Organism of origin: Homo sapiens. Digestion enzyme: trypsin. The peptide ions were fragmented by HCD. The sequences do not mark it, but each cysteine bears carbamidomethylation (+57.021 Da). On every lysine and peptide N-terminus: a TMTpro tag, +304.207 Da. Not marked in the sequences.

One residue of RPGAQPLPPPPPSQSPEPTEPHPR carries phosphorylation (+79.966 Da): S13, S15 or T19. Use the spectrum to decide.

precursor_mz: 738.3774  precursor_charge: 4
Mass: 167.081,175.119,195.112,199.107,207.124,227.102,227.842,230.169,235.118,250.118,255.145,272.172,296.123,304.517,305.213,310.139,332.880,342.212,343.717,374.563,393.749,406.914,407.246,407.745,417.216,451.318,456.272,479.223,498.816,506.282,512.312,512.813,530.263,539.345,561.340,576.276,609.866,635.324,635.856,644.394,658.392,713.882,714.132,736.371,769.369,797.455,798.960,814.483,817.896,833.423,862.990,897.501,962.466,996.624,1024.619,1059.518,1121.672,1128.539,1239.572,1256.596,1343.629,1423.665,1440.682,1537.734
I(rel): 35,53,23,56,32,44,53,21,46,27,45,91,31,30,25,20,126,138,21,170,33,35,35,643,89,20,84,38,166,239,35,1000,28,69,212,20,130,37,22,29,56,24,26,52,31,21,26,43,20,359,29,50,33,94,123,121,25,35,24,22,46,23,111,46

S15 is the modified position, so the peptide reads RPGAQPLPPPPPSQS[Phospho]PEPTEPHPR. Compatible with b13++ at 798.960 and b14++ at 862.990: S15. Not compatible: S13. The ions y7++ at 417.216, y7 at 833.423 and y9 at 1059.518 fit S15 and not T19.

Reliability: 0.99
Peak annotations: 175.119 (y1), 195.112 (PP internal), 199.107 (PT internal), 207.124 (PH-CO internal), 227.102 (PE internal), 235.118 (PH internal), 255.145 (y2-NH3), 272.172 (y2), 305.213 (intact tag), 343.717 (b4++), 407.745 (b5++), 417.216 (y7++), 456.272 (b6++), 506.282 (y4), 512.813 (b7++), 530.263 (y9++), 561.340 (b8++), 609.866 (b9++), 635.324 (y5), 658.392 (b10++), 713.882 (prec-H3PO4++++), 714.132 (prec-H3PO4++++ isotope), 736.371 (y6), 769.369 (y14-H3PO4++), 797.455 (b5-NH3), 798.960 (b13++), 814.483 (b5), 817.896 (y15-H3PO4++), 833.423 (y7), 862.990 (b14++), 897.501 (b15-H3PO4++), 962.466 (y8), 996.624 (a7), 1024.619 (b7), 1059.518 (y9), 1121.672 (b8), 1128.539 (y10-H3PO4), 1256.596 (y11-H3PO4), 1343.629 (y12-H3PO4), 1440.682 (y13-H3PO4), 1537.734 (y14-H3PO4)